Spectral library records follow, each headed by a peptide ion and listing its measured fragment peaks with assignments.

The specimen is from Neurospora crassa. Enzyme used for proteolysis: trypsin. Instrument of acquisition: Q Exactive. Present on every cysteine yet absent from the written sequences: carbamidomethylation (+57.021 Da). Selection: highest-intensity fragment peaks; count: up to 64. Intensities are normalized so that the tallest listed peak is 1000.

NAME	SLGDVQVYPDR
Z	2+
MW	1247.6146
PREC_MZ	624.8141
# mass/charge	Abund	assignment
173.129	1000	a2
175.120	378	y1
1048.512	332	y9
777.390	321	y6
550.263	307	y4
157.098	290
201.124	278	b2
876.461	257	y7
649.330	247	y5
185.092	237
387.200	223	y3
370.172	158	y3-17
228.134	139	internal VQ
199.108	136
760.360	129	y6-17
505.299	124
129.103	120
434.260	118
147.113	118
373.171	117	b4
227.102	109
933.483	104
804.442	102
1062.525	97
314.133	93
102.055	88
618.381	80
296.125	79
130.087	67
733.402	45
991.482	43	y8
136.076	42	imm Y
347.227	41
286.140	38	internal LGD
260.197	36
272.124	35	internal GDV
759.376	34	y6-18
187.108	31
258.147	30	b3
355.164	29	b4-18
661.347	29
345.159	29
454.231	28	b5-18
255.171	28
444.245	27
300.158	27
327.168	25
134.362	23
435.258	22
629.244	21
550.735	21
168.042	21
798.194	20
495.287	20
169.097	20
670.601	19
113.879	19
//
Confidence: 99%

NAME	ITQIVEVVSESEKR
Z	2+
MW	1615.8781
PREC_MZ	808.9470
# mass/charge	Abund	assignment
1161.614	1000	y10
325.188	792	b3-18
1062.544	789	y9
343.198	743	b3
101.072	723	imm Q
735.364	576	y6
834.434	540	y7
933.504	457	y8
175.119	413	y1
230.114	387	internal TQ
197.129	382	b2-18
288.204	345
244.093	312
129.103	305
1274.695	273	y11
214.155	253	internal QI-28
303.215	251	y2
242.150	208	internal QI
858.487	197
147.113	195
456.282	194	b4
240.098	190
229.119	159	internal VE
376.185	144
215.140	139	b2
519.289	138	y4
428.288	136	a4
183.113	132
136.076	131
187.145	129	a2
374.155	124
648.331	123	y5
186.088	120
391.161	119
1275.683	118
120.081	118
110.072	117
223.108	112
442.266	109	internal TQIV
387.134	106
130.087	103
299.172	100
341.146	99
201.124	98	internal VE-28
343.160	95
227.103	94
1100.573	92
212.104	90	internal TQ-18
1047.490	90
196.145	87
972.527	87
675.340	85
228.135	82
131.119	82
204.135	82
571.312	80
1044.521	80
199.109	79
489.268	79
243.134	76
341.220	75	internal QIV
1118.579	74
262.141	47
324.192	46
//
Confidence: 99%

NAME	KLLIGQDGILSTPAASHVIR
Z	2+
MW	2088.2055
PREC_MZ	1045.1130
# mass/charge	Abund	assignment
850.491	1000	y8
1151.654	955	y11
1038.570	683	y10
197.165	629
1321.754	585	y13
1621.871	508	y16
129.103	482
355.270	365	b3
1436.777	351	y14
337.261	320	b3-18
468.355	313	b4
440.360	304	a4
227.176	289	internal LL
175.120	277	y1
951.540	250	y9
199.181	209	internal LL-28
327.276	187	a3
768.463	186	b7
224.177	162	b2-18
524.330	162	y4
611.363	143	y5
286.140	134	internal DGI
1734.915	128
214.192	122	a2
1323.742	116
938.556	114	b9
1564.811	111
1264.709	110
242.186	107	b2
910.567	106	a9
338.245	105	b3-17
833.462	105	y8-17
584.301	104
682.394	101	y6
299.172	99	internal IGQ
653.433	96	b6
1036.597	96	p-17(2+)
301.115	95	internal GQD
825.475	93	b8
110.072	89	imm H
414.196	89	internal IGQD
1153.635	88
225.161	83	b2-17
288.203	54	y2
525.376	51	b5
141.103	50
320.233	47
907.508	46
252.134	46
1565.835	46
101.108	44	a1
450.345	43	b4-18
1604.811	42
454.195	41
412.251	40
169.170	40
527.286	40
340.261	40	internal LLI
1239.708	40
387.273	39	y3
1547.808	39	y15-17
426.200	38
1040.563	38
284.197	38	internal LIG
//
Confidence: 99%

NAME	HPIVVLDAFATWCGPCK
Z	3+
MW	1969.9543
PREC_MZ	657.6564
# mass/charge	Abund	assignment
120.081	1000	imm F
184.074	259
110.072	248	imm H
159.092	233	imm W
136.076	227
133.065	214
129.103	208	y1-18
461.218	204	y4
621.246	164	y5
845.475	137	b8
175.120	136
774.446	130	b7
185.165	121
908.374	73	y7
143.119	72
237.135	71
338.145	70
147.113	70	y1
130.087	67	y1-17
267.110	67
199.181	66
235.119	65	b2
130.065	65
404.198	63	y3
249.099	63
320.137	62
756.443	61	b7-18
201.123	60	internal LD-28
191.119	59	internal AF-28
215.140	59
219.113	54	internal AF
101.071	53
115.087	52
104.053	51
173.129	50
315.110	47	internal CGP
310.214	46	internal PIV
183.150	46	internal PI-28
211.146	46	internal PI
1568.251	45
185.129	45
1499.540	44
1360.929	42
1086.553	39
496.254	38
229.119	37	internal LD
127.087	36
223.155	35
546.341	35	b5
929.154	35
120.122	34
330.191	34	b3-18
245.129	34
109.200	33
701.445	33
806.997	33
368.298	33
381.246	32
447.276	32	b4
160.043	32
173.091	29	internal AT
159.077	28
111.250	28
//
Confidence: 99%

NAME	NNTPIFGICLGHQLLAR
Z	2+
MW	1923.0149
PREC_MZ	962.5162
# mass/charge	Abund	assignment
229.094	1000	b2
1237.686	659	y11
1067.581	593	y9
183.150	497	internal PI-28
794.465	489	y7
212.067	479	b2-17
1384.755	451	y12
211.145	339	internal PI
330.141	315	b3
1594.899	285	y14
907.548	244	y8
175.120	204	y1
313.115	179	b3-17
737.444	165	y6
415.235	161	internal PIFG
1180.664	157	y10
692.881	151	y12(2+)
600.383	149	y5
472.326	141	y4
246.157	141	y2
296.089	131
294.181	129	internal TPI-18
184.072	122
797.951	120	y14(2+)
359.242	113	y3
120.081	111	imm F
358.214	96	internal PIF
267.110	94
534.298	93	y9(2+)
195.041	87
268.106	84
312.132	82	b3-18
216.098	81	internal NT
383.171	80
312.191	74	internal TPI
136.076	69
1497.820	64
1050.553	62	y9-17
110.072	58	imm H
285.120	56
199.108	54	internal TP
181.098	53	internal TP-18
251.078	53
129.103	52
619.844	51	y11(2+)+i
133.044	50	imm C(cam)
297.120	50
619.343	49	y11(2+)
392.157	49
284.134	48
323.140	47
318.181	46	internal IFG
500.323	45
583.360	44	y5-17
647.329	43
250.083	43
410.168	42	b4-17
201.099	42	a2
171.114	39	internal GI
387.240	38
463.210	36
278.079	35
670.323	35	b6-17
1220.648	35
//
Confidence: 99%